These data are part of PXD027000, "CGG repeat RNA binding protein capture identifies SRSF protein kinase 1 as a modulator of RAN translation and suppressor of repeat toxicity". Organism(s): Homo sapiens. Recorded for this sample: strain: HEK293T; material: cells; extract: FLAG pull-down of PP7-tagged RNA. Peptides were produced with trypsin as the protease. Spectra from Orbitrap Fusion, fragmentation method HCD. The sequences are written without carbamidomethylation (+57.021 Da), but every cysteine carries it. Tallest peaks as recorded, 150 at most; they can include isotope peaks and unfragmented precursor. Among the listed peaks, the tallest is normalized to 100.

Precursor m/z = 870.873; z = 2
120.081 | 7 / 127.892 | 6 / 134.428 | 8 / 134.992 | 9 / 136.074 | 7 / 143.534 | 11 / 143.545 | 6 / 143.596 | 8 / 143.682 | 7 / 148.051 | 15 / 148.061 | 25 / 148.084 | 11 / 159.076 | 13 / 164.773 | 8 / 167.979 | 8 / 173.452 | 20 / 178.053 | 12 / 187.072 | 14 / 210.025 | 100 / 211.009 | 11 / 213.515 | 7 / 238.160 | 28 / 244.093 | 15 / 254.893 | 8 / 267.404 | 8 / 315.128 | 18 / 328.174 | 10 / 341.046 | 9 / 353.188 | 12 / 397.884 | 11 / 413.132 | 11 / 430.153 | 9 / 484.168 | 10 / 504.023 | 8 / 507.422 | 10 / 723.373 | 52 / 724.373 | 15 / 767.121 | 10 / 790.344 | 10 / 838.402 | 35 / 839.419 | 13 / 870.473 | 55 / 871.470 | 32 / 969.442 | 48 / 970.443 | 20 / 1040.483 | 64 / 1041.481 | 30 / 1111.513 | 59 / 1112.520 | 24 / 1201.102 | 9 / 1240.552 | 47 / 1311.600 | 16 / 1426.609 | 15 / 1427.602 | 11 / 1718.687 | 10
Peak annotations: {"159.08": "a2", "187.07": "b2", "238.16": "y2", "244.09": "internal QD", "315.13": "b3", "353.19": "y3", "413.13": "b4-NH3", "430.15": "b4", "484.17": "b5-NH3", "723.37": "y7", "724.37": "y7 isotope", "838.40": "y8", "969.44": "y9", "970.44": "y9 isotope", "1040.48": "y10", "1041.48": "y10 isotope", "1111.51": "y11", "1112.52": "y11 isotope", "1240.55": "y12", "1311.60": "y13", "1426.61": "y14", "1427.60": "y14 isotope"}
Candidate: DAQDAEAAMDGAELDGR(+6.02) (prob. 0.99)
Calculated mass: 1739.7364 Da; Source protein: Serine/arginine-rich splicing factor 8 (SRSF8, Q9BRL6); Species: Homo sapiens